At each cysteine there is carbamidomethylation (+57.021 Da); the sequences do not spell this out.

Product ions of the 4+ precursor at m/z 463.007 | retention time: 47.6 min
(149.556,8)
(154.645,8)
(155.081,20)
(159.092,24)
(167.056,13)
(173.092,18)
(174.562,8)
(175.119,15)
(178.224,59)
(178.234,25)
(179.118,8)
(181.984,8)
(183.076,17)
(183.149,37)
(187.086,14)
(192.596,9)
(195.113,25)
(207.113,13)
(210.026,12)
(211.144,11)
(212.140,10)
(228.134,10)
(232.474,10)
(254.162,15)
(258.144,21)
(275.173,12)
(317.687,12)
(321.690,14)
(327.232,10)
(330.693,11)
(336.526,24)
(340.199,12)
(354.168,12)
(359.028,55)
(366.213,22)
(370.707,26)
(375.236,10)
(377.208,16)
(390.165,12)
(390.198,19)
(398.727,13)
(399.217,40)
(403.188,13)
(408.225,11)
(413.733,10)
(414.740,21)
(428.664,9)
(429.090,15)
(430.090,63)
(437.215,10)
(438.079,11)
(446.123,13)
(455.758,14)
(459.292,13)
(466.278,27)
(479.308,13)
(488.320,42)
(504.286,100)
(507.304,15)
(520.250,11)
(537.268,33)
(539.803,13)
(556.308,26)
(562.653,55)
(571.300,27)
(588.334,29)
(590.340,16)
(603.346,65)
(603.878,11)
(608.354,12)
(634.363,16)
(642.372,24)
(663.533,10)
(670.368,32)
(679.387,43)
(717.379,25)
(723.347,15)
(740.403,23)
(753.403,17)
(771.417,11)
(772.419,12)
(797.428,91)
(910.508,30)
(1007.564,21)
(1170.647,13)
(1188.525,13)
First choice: YPRPGVTAPLGHDLLSR (99%)
PTMs: none | Share of listed intensity explained: 42% | Cleavages seen: 12 of 16 | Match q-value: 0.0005
Fragment matches: {"175.12": "y1", "179.12": "y3-H2O 2+", "258.14": "int. GVT", "336.53": "y9 3+", "370.71": "y6 2+", "375.24": "y3", "377.21": "b7-H2O 2+", "399.22": "y7 2+", "455.76": "y8 2+", "488.32": "y4", "504.29": "y9 2+", "507.30": "int. PRPGV", "520.25": "int. PLGHD", "539.80": "y10 2+", "562.65": "y16 3+", "571.30": "b5", "603.35": "y5", "608.35": "int. PRPGVT", "642.37": "a6", "670.37": "b6", "740.40": "y6", "753.40": "b7-H2O", "771.42": "b7", "797.43": "y7", "910.51": "y8", "1007.56": "y9"}

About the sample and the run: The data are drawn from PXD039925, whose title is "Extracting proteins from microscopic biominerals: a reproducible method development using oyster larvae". The biological source of the sample is Magallana hongkongensis. The proteins were cleaved with trypsin. Instrument = Orbitrap Fusion Lumos; fragmentation = HCD.